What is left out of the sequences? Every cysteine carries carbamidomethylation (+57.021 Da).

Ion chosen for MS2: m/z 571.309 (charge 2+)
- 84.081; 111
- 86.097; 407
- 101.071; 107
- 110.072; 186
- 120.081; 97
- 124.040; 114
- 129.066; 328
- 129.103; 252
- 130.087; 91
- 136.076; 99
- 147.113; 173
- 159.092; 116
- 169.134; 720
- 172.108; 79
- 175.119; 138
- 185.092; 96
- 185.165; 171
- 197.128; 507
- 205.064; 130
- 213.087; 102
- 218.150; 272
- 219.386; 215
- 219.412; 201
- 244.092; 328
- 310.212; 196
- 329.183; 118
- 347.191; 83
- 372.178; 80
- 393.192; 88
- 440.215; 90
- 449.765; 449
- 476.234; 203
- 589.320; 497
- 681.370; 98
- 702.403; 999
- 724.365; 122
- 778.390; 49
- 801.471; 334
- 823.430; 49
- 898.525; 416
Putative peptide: AGDPVILEEAK [near certain, 99%]
PTMs: none | Chemical formula: C50H84N12O18 | Monoisotopic mass: 1140.6027 Da | Intensity explained: 78% | Cleavages seen: 9 of 10 | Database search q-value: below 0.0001 | Protein match: Aldo-keto reductase 1B (Ar1, M9PF61) | Location: 256-266 | Protein's organism: Drosophila melanogaster | Measured neutral mass: 1140.603 Da | Stretches of unproven order: A1-G2
What each peak is:
- 84.081; 111 = immonium K-NH3
- 86.097; 407 = immonium L/I
- 101.071; 107 = a2
- 110.072; 186 = ?
- 120.081; 97 = ?
- 124.040; 114 = ?
- 129.066; 328 = b2
- 129.103; 252 = y1-H2O
- 130.087; 91 = y1-NH3
- 136.076; 99 = ?
- 147.113; 173 = y1
- 159.092; 116 = ?
- 169.134; 720 = int. PV-CO
- 172.108; 79 = ?
- 175.119; 138 = ?
- 185.092; 96 = int. DP-CO
- 185.165; 171 = ?
- 197.128; 507 = int. PV
- 205.064; 130 = ?
- 213.087; 102 = int. DP
- 218.150; 272 = y2
- 219.386; 215 = ?
- 219.412; 201 = ?
- 244.092; 328 = b3
- 310.212; 196 = int. PVI
- 329.183; 118 = y3-H2O
- 347.191; 83 = y3
- 372.178; 80 = int. LEE
- 393.192; 88 = ?
- 440.215; 90 = b5
- 449.765; 449 = y8^2
- 476.234; 203 = y4
- 589.320; 497 = y5
- 681.370; 98 = ?
- 702.403; 999 = y6
- 724.365; 122 = ?
- 778.390; 49 = ?
- 801.471; 334 = y7
- 823.430; 49 = ?
- 898.525; 416 = y8

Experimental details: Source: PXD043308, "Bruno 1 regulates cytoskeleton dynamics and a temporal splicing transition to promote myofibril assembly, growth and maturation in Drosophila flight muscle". The origin of the sample is Drosophila melanogaster. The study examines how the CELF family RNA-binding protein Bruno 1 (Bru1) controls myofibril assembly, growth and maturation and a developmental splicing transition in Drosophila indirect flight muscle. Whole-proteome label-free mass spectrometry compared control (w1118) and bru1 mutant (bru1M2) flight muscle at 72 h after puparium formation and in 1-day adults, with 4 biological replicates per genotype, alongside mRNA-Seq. Experimental condition: material: flight muscle. Proteins were subjected to digestion with trypsin. Instrument: Q Exactive HF; fragmentation: HCD.